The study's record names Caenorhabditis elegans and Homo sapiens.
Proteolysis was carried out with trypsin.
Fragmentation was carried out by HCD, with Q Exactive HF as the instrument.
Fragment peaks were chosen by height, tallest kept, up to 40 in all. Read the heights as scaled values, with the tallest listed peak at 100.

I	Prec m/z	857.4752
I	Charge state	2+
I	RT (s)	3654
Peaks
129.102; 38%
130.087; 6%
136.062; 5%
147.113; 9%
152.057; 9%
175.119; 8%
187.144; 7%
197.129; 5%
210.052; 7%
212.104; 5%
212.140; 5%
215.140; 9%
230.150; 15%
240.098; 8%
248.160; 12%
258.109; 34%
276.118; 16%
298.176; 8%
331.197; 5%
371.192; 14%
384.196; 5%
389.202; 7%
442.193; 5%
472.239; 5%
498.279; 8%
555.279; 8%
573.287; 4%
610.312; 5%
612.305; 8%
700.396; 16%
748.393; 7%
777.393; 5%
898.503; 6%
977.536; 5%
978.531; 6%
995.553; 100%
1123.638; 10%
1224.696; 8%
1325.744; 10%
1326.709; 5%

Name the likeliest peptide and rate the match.
SSTITTKPPTPNQITK [confident]

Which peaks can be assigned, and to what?
* 147.113 = y1+
* 248.160 = y2+
* 700.396 = y6+
* 898.503 = y8+
* 995.553 = y9+
* 498.279 = y9++
* 1123.638 = y10+
* 1224.696 = y11+
* 1325.744 = y12+
* 276.118 = b3+
* 389.202 = b4+
* 129.102 = y1-H2O+
* 130.087 = y1-NH3+
* 230.150 = y2-H2O+
* 977.536 = y9-H2O+
* 978.531 = y9-NH3+
* 258.109 = b3-H2O+
* 371.192 = b4-H2O+
* 472.239 = b5-H2O+
* 573.287 = b6-H2O+
* 187.144 = int(TI-CO)
* 197.129 = int(TI-H2O)
* 212.104 = int(PN)
* 215.140 = int(TI)
* 331.197 = int(TTK)

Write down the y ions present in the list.
y1, y2, y6, y8, y9, y10, y11 and y12.

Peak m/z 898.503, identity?
At m/z 898.503 the ion is y8+, which denotes the last 8 residues (PTPNQITK), charge 1+.